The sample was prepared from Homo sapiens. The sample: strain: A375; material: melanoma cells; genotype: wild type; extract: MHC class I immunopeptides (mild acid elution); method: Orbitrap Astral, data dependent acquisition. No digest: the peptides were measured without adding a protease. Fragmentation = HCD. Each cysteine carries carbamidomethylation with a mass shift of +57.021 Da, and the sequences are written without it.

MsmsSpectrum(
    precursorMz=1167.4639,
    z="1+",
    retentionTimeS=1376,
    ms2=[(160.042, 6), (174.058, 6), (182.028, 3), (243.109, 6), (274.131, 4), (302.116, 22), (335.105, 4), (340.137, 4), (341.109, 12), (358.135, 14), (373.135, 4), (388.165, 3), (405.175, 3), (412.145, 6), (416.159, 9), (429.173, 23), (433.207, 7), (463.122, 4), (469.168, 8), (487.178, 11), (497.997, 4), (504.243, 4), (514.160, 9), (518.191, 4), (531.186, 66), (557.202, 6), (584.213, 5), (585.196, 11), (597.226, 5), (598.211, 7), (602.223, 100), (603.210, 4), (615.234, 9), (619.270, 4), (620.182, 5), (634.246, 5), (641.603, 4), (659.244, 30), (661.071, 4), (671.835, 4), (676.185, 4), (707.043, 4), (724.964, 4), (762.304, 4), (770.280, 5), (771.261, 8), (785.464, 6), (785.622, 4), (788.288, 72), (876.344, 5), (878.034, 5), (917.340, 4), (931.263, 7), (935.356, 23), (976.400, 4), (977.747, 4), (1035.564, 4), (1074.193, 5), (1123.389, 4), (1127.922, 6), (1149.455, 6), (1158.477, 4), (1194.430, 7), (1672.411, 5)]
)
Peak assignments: 174.058 -> b1 +[Acetyl]-M, 302.116 -> b2 +Q, 416.159 -> b3 +N, 531.186 -> b4 +D, 602.223 -> b5 +A, 659.244 -> b6 +G, 788.288 -> b7 +E, 935.356 -> b8 +F, 619.270 -> y6-H2O, 976.400 -> y9-H2O, 584.213 -> b5-H2O, 585.196 -> b5-NH3, 770.280 -> b7-H2O, 771.261 -> b7-NH3, 917.340 -> b8-H2O, 388.165 -> a3, 1149.455 -> precursor-H2O, 243.109 -> QN internal, 358.135 -> QND internal, 373.135 -> DAGE internal, 405.175 -> AGEF internal, 429.173 -> QNDA internal, 433.207 -> GEFV internal
First choice: [Acetyl]-MQNDAGEFVD
ID confidence: almost certain
PTMs: acetylation on the N-terminus
Chemical formula: C48H70N12O20S
Calculated mass: 1166.4550 Da
Intensity explained: 67%
Bonds covered: 8 of 9
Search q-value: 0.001
Organism: Homo sapiens